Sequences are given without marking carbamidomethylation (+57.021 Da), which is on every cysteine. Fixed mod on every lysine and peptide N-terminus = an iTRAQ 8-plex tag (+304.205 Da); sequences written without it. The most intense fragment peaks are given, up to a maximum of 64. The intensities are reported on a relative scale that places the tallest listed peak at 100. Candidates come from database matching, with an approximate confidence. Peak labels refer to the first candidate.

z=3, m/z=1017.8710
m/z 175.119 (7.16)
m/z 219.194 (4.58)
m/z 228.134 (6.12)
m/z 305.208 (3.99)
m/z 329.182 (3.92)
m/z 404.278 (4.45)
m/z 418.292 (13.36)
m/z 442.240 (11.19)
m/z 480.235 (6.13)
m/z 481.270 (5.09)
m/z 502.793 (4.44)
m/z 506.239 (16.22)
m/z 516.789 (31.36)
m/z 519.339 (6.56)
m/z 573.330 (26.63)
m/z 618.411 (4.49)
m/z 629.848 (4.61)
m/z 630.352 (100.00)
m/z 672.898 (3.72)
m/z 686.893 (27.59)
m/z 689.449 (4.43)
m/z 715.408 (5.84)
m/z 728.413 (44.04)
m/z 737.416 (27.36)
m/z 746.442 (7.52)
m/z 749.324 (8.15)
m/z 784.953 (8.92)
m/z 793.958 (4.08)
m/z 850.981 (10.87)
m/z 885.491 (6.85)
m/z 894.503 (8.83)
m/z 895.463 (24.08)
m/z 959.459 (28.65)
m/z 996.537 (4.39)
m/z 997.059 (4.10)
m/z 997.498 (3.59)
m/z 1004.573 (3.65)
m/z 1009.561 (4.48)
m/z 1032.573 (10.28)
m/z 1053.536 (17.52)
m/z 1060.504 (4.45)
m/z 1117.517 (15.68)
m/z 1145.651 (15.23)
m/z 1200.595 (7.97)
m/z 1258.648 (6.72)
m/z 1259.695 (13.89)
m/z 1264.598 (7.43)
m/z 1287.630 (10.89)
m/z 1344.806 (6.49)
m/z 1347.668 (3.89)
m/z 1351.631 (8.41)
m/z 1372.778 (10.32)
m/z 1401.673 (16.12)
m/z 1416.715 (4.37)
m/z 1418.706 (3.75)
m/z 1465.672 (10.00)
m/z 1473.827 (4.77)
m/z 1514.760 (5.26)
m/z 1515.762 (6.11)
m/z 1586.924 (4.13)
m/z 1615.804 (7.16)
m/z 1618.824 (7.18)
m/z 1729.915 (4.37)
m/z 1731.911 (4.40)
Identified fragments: y1 +R (175.119), y4 +PSM[Oxidation] (506.239), y6 +NE (749.324), y8 +PL (959.459), y8++ (480.235), y9 +T (1060.504), y10 +G (1117.517), y11 +F (1264.598), y12 +S (1351.631), y13 +N (1465.672), b1 +V (404.278), b4 +RAD (746.442), b6++ +TN (481.270), b7 +A (1032.573), b7++ (516.789), b8 +I (1145.651), b8++ (573.330), b9 +N (1259.695), b9++ (630.352), b10 +I (1372.778), b10++ (686.893), b11 +T (1473.827), b11++ (737.416), b12 +L (1586.924), b12++ (793.958), b13++ +N (850.981), b14++ +S (894.503), b16++ +FG (996.537), y4-CH4SO (442.240), y8-CH4SO (895.463), y11-CH4SO (1200.595), y12-CH4SO (1287.630), y13-CH4SO (1401.673), y14-CH4SO (1514.760), y15-CH4SO (1615.804), b11-H2O++ (728.413), b12-H2O++ (784.953), b14-H2O++ (885.491), a7 (1004.573), int IN (228.134), int NIT (329.182), y14-CH4SO M+1 (1515.762)
Candidates, best first:
- VRADTNAINITLNSFGTPLNEPSM[Oxidation]R: very high
Modified residues: oxidation on M24; Formula: C123[13C]7H215N38[15N]O43S; Theoretical neutral mass: 3050.5762 Da; Mass error: +4.9 ppm; Source protein: V-type proton ATPase subunit (PHATR_21030, B5Y3H8); Protein positions: 236-260

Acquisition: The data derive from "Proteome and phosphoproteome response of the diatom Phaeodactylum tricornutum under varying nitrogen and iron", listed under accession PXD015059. Taxonomy: Phaeodactylum tricornutum. Sample conditions: material: cells. Cleaved with trypsin. For these measurements the instrument was LTQ Orbitrap Velos.